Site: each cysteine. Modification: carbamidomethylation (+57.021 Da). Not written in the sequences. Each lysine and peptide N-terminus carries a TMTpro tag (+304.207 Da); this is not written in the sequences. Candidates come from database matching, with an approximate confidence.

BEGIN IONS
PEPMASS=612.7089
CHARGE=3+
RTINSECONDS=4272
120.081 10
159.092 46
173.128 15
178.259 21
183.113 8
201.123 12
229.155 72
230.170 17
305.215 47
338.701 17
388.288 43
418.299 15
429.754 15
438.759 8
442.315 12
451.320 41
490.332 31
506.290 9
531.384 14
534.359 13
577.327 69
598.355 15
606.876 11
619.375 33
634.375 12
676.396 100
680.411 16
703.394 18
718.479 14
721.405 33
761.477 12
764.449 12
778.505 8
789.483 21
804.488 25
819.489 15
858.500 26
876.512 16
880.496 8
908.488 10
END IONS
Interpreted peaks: [(229.155, "y2 +PL"), (718.479, "y4 +GK"), (506.290, "b3 +GGS"), (577.327, "b4 +A"), (676.396, "b5 +V"), (789.483, "b6 +I"), (876.512, "b7 +S"), (804.488, "b11(2+)"), (858.500, "b7-H2O"), (619.375, "EGK internal"), (305.215, "tag ion")]
Rank 1: GGSAVISLEGKPL
Estimated probability: 99%
Chemical formula: C70[13C]14H144N16[15N]4O24
Calculated monoisotopic mass: 1835.1013 Da
Error: +1.9 ppm
Intensity explained: 46%
Bond coverage: 7 of 12
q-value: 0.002
Source protein: Cofilin-1 (Cfl1, P18760)
Residues: 154-166
Measured neutral mass: 1835.105 Da
Peptide ends: one end was not made by the enzyme

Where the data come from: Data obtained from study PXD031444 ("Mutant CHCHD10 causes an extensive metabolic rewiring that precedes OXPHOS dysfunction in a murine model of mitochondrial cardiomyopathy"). The analysed material came from Mus musculus. Experimental condition: material: heart. The proteins were cleaved with trypsin. The measurements used Orbitrap Fusion Lumos as the mass spectrometer and HCD for fragmentation.